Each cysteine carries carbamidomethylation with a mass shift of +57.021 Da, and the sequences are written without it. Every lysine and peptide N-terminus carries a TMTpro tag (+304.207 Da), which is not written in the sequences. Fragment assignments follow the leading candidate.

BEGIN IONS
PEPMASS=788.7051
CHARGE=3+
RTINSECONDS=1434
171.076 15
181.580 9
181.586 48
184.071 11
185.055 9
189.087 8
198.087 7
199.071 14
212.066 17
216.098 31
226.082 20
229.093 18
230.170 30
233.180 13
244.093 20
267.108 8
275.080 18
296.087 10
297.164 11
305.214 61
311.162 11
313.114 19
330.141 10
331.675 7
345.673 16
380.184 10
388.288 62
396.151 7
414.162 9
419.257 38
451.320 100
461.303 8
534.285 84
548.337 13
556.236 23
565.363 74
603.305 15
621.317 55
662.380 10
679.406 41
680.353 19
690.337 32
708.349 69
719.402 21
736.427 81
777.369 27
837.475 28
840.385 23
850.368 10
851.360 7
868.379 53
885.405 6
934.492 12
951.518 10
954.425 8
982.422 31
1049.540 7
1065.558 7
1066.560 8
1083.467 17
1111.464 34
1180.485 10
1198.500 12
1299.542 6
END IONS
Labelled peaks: y1 +K (451.32), y2 +N (565.36), y3 +N (679.41), y4 +G (736.43), y5 +T (837.48), y6 +N (951.52), y7 +N (1065.56), b1 +N (419.26), b2 +D (534.29), b3 +S (621.32), b4 +S (708.35), b5 +C (868.38), b6 +N (982.42), b7 +E (1111.46), b8 +S (1198.50), b9 +T (1299.54), y2-NH3 (548.34), y3-NH3 (662.38), y4-NH3 (719.40), y6-NH3 (934.49), b3-H2O (603.31), b4-H2O (690.34), b5-H2O (850.37), b5-NH3 (851.36), b8-H2O (1180.49), a4 (680.35), a5 (840.39), a6 (954.43), a7 (1083.47), int. ST-H2O (171.08), int. ST (189.09), int. TN-H2O (198.09), int. TN (216.10), int. NE-H2O (226.08), int. NN (229.09), int. NE (244.09), int. CN (275.08), int. TNN (330.14), intact tag (305.21), y7 isotope (1066.56)
Best match: NDSSCNESTNNTGNNK (99%)
Modifications: only the fixed ones | Formula: C79[13C]14H152N26[15N]4O39S | Cleavages seen: 15 of 15 | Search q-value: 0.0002 | From protein: ethanolamine-phosphate cytidylyltransferase (PF3D7_1347700, Q8IDM2) | Precursor neutral mass: 2363.093 Da

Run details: The sample is from Plasmodium falciparum 3D7. Proteins were cut into peptides with trypsin. Fragment spectra were generated by HCD and measured on Orbitrap Eclipse.